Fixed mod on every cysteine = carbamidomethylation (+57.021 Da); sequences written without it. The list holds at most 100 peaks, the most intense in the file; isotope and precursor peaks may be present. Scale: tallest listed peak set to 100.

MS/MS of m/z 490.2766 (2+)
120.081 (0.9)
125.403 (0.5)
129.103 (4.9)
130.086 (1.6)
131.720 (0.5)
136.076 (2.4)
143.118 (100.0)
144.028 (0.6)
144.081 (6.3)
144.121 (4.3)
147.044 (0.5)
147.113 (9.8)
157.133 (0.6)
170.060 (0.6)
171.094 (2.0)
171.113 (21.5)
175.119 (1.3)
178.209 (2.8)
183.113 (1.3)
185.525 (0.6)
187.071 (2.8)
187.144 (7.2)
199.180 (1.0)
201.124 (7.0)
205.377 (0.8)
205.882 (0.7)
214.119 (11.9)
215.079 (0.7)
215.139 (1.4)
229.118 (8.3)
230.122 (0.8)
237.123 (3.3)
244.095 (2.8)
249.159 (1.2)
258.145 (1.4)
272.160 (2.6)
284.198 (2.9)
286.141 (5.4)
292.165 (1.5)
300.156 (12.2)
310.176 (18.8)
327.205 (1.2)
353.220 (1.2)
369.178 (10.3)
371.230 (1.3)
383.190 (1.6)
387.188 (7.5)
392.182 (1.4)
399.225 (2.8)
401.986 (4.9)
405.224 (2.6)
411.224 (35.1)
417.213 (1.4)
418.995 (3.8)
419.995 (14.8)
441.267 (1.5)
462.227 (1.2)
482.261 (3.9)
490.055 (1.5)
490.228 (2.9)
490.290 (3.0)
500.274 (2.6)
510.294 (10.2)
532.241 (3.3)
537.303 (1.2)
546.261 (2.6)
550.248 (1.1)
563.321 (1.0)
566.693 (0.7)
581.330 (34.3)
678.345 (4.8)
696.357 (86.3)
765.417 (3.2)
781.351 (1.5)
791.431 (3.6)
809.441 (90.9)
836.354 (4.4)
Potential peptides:
  GIIDAVTYK | 99%
Modifications: none
Molecular formula: C45H74N10O14
Error: +0.1 ppm
Bond coverage: 7 of 8
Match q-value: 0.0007
Taxon: Trichoplusia ni
Marked peaks: 143.118 = a2, 809.441 = y7, 696.357 = y6, 411.224 = y3, 581.330 = y5, 171.113 = b2, 310.176 = y2, 300.156 = int(IDA), 510.294 = y4, 147.113 = y1, 229.118 = int(ID), 387.188 = int(DAVT), 201.124 = int(VT), 286.141 = int(DAV), 129.103 = y1-H2O, 678.345 = y6-H2O, 144.121 = a2 13C, 791.431 = y7-H2O, 284.198 = b3, 187.071 = int(DA), 399.225 = b4, 272.160 = int(AVT), 405.224 = y7^2+, 136.076 = imm(Y), 130.086 = y1-NH3, 292.165 = y2-H2O, 371.230 = a4, 183.113 = int(VT-H2O), 563.321 = y5-H2O, 230.122 = int(ID) 13C

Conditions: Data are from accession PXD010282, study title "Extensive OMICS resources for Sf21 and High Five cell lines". The study's record names Spodoptera frugiperda and Trichoplusia ni. Sample details: strain: High Five; material: cells; extract: tryptic peptides, high pH reversed-phase prefractionated; method: MaxQuant Andromeda peak list, HCD FTMS. Protease used: trypsin. Charge deconvolution was applied to those fragments whose charge was readable.